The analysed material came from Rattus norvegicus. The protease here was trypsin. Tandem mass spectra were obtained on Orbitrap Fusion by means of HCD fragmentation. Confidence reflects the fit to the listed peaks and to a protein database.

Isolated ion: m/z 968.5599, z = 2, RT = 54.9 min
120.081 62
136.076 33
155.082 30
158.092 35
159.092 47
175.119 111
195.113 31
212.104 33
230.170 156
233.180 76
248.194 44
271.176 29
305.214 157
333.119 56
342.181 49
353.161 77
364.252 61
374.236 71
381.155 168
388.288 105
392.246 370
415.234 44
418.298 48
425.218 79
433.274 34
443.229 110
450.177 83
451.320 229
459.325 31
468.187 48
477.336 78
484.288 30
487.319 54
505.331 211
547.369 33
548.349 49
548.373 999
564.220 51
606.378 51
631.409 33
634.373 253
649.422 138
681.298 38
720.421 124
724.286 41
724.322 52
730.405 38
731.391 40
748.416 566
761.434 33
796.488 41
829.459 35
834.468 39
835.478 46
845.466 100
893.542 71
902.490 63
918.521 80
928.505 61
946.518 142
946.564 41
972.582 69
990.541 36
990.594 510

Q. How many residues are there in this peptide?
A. The peptide has 12 residues.

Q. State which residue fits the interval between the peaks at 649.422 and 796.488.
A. Gap 147.066: phenylalanine (F), residue mass 147.068.

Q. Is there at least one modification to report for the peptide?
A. Yes, it has a TMTpro tag on the N-terminus and a TMTpro tag on K12.

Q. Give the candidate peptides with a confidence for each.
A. (tmtpro)-SLENPTPPFTPK(tmtpro)
Assignment confidence: 0.99

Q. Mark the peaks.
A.
  451.320 y1
  548.373 y2
  649.422 y3
  796.488 y4
  893.542 y5
  990.594 y6
  392.246 b1
  505.331 b2
  634.373 b3
  748.416 b4
  845.466 b5
  946.518 b6
  631.409 y3-H2O
  972.582 y6-H2O
  487.319 b2-H2O
  730.405 b4-H2O
  731.391 b4-NH3
  928.505 b6-H2O
  364.252 a1
  477.336 a2
  606.378 a3
  720.421 a4
  918.521 a6
  195.113 int PP
  212.104 int NP
  342.181 int PPF
  443.229 int TPPF
  120.081 F immonium
  305.214 cleaved tag

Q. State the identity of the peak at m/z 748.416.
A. m/z 748.416 is identified as b4, representing the first 4 residues (SLEN), charge 1+.

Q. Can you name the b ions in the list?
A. b1, b2, b3, b4, b5 and b6.

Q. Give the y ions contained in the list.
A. y1, y2, y3, y4, y5 and y6.

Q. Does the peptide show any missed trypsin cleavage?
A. None were missed.